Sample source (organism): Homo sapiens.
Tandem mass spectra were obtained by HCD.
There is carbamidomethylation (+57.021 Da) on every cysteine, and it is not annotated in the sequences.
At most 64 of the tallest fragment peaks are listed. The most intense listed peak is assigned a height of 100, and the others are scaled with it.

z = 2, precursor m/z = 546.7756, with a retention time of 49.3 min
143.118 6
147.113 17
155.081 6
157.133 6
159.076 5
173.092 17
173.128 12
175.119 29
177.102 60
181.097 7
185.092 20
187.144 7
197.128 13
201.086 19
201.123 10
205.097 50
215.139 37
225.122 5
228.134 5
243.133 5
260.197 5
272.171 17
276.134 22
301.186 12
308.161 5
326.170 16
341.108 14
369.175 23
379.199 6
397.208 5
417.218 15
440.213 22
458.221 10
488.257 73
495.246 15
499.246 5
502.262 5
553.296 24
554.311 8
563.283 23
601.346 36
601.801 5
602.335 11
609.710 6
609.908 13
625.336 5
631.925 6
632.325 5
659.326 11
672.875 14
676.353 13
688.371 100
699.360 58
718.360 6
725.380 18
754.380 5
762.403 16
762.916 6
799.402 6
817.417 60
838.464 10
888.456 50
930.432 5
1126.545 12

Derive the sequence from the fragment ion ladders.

The 2+ precursor at m/z 546.7756 corresponds to a neutral mass of 1091.537 Da.

y series from the C-terminal end, starting value H2O + H+ (19.018):
y1 175.119: +156.101 = R
y3 417.218: +242.099 = perhaps N + Q (order unknown)
y4 488.257: +71.039 = A
y5 601.346: +113.089 = L/I
y6 688.371: +87.025 = S
y7 817.417: +129.046 = E
y8 888.456: +71.039 = A
The whole peptide (MH+) lies 204.09 above the last y ion, matching perhaps F + G (order unknown)

The b series is read from the N-terminus and starts from a proton (1.007):
b2 205.097: +204.090 = perhaps F + G (order unknown)
b3 276.134: +71.037 = A

Together the steps give <204.090>AESLA<242.099>R, with each open stretch written as its mass. Read L as L or I.

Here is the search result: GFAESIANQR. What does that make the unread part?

The gap of 204.090 is GF, calculated 204.090.
The gap of 242.099 is NQ, calculated 242.102.
The whole peptide comes to 1091.536 Da, against 1091.537 measured.

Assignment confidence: near certain, 99%
Ion assignments: 175.119 -> y1+, 417.218 -> y3+, 488.257 -> y4+, 601.346 -> y5+, 688.371 -> y6+, 817.417 -> y7+, 888.456 -> y8+, 205.097 -> b2+, 276.134 -> b3+, 799.402 -> y7-H2O+, 177.102 -> a2+, 173.092 -> internal AE-CO, 173.128 -> internal SI-CO, 201.086 -> internal AE, 201.123 -> internal SI